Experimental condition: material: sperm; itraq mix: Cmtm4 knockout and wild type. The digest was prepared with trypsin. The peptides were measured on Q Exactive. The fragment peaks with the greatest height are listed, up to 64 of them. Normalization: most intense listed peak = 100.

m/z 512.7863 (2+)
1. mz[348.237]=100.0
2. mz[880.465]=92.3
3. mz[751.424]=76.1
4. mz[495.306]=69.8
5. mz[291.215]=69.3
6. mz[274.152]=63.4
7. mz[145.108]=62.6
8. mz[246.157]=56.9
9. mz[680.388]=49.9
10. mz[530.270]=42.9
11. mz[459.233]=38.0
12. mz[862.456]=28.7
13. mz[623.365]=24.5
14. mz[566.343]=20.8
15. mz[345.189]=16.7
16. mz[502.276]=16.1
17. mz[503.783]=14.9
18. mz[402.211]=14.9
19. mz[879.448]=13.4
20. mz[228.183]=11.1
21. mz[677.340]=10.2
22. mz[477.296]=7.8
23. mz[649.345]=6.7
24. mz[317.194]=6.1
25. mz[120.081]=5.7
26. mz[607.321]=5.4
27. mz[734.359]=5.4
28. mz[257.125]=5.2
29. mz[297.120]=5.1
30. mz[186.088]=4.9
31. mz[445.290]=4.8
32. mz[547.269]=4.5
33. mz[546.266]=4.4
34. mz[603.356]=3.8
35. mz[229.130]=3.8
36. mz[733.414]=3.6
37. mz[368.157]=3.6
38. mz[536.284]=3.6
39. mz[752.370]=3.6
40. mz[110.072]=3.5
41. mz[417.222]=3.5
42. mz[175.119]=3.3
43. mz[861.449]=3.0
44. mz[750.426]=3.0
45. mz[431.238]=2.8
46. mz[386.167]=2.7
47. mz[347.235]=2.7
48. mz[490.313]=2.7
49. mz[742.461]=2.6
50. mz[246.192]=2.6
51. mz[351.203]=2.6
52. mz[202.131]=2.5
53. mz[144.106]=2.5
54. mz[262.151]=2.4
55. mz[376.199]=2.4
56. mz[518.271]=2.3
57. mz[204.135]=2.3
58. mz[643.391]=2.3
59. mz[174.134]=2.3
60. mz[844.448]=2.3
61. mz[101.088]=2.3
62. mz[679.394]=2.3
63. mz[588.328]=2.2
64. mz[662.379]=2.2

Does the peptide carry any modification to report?
Yes. Modification list: an iTRAQ 4-plex tag on the N-terminus and an iTRAQ 4-plex tag on K8.

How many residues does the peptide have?
Peptide length = 8 residues.

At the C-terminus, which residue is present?
Lysine, symbol K.

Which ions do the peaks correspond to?
y1 = 291.215, y2 = 348.237, y3 = 495.306, y4 = 566.343, y5 = 623.365, y6 = 680.388, y7 = 751.424, b1 = 274.152, b2 = 345.189, b3 = 402.211, b4 = 459.233, b5 = 530.270, b6 = 677.340, b7 = 734.359, y3-H2O = 477.296, a1 = 246.157, a2 = 317.194, a4 = 431.238, a5 = 502.276, a6 = 649.345, precursor-H2O(2+) = 503.783, int. AGG = 186.088, int. AGGA = 257.125, imm. F = 120.081, cleaved tag = 145.108

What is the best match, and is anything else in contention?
{"[iTRAQ4plex]-EAGGAFGK[iTRAQ4plex]": "99%"}

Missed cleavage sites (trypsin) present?
Missed sites: 0.

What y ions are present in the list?
y1, y2, y3, y4, y5, y6 and y7.

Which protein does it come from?
ATPase inhibitor, mitochondrial (Atp5if1, O35143), residues 42 to 49.